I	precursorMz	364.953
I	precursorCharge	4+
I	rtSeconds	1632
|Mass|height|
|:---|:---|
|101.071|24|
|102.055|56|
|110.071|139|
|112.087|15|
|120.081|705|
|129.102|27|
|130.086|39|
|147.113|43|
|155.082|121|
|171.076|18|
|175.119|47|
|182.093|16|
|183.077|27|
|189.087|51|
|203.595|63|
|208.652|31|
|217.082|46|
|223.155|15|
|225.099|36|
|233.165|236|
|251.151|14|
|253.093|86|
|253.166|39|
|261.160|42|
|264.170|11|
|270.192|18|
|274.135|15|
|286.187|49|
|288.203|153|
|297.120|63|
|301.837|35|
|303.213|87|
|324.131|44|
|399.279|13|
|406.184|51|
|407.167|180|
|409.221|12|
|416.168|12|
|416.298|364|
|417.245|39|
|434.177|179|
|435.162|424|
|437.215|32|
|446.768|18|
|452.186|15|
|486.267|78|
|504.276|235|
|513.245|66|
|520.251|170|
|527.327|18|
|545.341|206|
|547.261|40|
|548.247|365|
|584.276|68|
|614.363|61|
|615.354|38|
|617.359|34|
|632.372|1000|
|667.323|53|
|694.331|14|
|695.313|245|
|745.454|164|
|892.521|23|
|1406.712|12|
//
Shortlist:
* QADHIFISEIRK - 0.99
Formula: C65H105N19O19 | Calculated monoisotopic mass: 1455.7834 Da | Bond coverage: 8 of 11 | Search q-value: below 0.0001 | Organism: Sordaria macrospora
Peak assignments:
y1+	147.113
y2+	303.213
y3+	416.298
y3++	208.652
y4+	545.341
y5+	632.372
y6+	745.454
y7+	892.521
y7++	446.768
b4+	452.186
y1-H2O+	129.102
y1-NH3+	130.086
y2-NH3+	286.187
y4-H2O+	527.327
y4-H2O++	264.170
y5-H2O+	614.363
y5-NH3+	615.354
b2-H2O+	182.093
b2-NH3+	183.077
b3-H2O+	297.120
b4-H2O+	434.177
b4-NH3+	435.162
b5-H2O+	547.261
b5-NH3+	548.247
b5-H2O++	274.135
b6-H2O+	694.331
b6-NH3+	695.313
a1+	101.071
precursor+++	486.267
internal SE-CO	189.087
internal SE	217.082
internal HI-CO	223.155
internal DH-CO	225.099
internal IF-CO	233.165
internal HI	251.151
internal DH	253.093
internal IF	261.160
internal IR	270.192
internal ADH	324.131
internal ADHI	437.215
internal DHIF	513.245
imm(E)	102.055
imm(H)	110.071
imm(R-NH3)	112.087
imm(F)	120.081

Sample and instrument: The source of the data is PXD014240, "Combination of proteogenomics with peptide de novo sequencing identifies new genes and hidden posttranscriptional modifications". The sample was sourced from Sordaria macrospora. The protein sample was treated with trypsin for digestion.